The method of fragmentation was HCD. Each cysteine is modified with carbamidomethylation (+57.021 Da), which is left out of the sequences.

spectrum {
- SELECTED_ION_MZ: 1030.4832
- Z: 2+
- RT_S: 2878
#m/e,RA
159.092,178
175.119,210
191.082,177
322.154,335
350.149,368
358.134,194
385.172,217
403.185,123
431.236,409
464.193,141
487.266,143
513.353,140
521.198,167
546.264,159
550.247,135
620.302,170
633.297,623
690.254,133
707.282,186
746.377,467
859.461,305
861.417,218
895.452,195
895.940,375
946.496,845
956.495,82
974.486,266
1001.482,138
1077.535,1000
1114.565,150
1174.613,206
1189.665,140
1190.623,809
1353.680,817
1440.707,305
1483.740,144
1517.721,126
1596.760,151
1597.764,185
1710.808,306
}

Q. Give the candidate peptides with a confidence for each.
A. YWNNEYIMSLISDNAAR
Confidence: confident
Could also be: n/a

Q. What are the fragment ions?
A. 1077.535: y10 | 946.496: y9 | 1353.680: y12 | 1190.623: y11 | 633.297: y6 | 746.377: y7 | 431.236: y4 | 350.149: b2 | 322.154: a2 | 1710.808: y15 | 859.461: y8 | 175.119: y1 | 358.134: internal-NNE | 707.282: b5 | 1597.764: y14 M+1 | 159.092: imm W | 521.198: internal-NNEY | 546.264: y5 | 1596.760: y14 | 464.193: b3 | 690.254: b5-NH3

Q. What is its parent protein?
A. Serine/threonine-protein phosphatase 2A 56 kDa regulatory subunit delta isoform (PPP2R5D, Q14738), residues 425 to 441.

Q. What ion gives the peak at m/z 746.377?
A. Ion y7 is the peak at m/z 746.377: the last 7 residues (ISDNAAR), charge 1+.